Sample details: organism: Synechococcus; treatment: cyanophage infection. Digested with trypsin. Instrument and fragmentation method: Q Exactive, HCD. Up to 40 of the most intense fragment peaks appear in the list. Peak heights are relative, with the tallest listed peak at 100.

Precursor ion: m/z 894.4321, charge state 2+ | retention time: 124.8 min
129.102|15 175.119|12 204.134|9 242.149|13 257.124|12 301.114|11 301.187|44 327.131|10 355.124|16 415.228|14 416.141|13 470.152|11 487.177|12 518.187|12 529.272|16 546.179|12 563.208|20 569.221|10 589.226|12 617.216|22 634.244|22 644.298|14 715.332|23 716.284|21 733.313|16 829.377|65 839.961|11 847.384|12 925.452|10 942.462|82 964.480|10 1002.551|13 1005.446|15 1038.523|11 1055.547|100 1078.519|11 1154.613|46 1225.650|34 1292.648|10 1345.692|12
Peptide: unidentified